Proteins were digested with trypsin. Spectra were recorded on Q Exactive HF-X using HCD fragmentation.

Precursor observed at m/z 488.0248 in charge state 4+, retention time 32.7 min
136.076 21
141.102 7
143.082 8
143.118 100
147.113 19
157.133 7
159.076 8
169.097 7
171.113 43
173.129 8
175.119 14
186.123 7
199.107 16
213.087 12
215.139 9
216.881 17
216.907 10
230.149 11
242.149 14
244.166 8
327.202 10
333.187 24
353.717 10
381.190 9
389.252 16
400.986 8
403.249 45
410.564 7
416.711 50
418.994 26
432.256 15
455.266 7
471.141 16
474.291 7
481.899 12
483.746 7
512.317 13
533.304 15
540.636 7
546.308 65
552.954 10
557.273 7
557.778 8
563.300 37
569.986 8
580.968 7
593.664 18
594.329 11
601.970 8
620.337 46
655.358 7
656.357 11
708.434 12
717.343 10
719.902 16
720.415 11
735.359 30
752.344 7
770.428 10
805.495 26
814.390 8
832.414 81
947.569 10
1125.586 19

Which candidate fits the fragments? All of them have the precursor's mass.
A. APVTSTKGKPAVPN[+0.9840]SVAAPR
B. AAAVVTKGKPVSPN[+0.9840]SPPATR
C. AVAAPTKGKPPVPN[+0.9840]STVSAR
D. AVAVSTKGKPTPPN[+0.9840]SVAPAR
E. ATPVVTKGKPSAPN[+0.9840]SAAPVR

C, which is AVAAPTKGKPPVPN[+0.9840]STVSAR.

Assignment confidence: confident
Explained peaks:
141.102	int. AP-CO
143.082	int. AA
143.118	a2
159.076	int. SA
169.097	int. AP
171.113	b2
175.119	y1
186.123	int. KG
199.107	int. PT
213.087	int. PN[+0.9840]
230.149	int. TK
242.149	b3
327.202	int. PTK
333.187	y3
416.711	y8²⁺
432.256	y4
512.317	int. PTKGK
533.304	y5
546.308	y16³⁺
563.300	y11²⁺
569.986	y17³⁺
593.664	y18³⁺
620.337	y6
719.902	y14²⁺
735.359	y7
770.428	y15²⁺
832.414	y8
1125.586	y11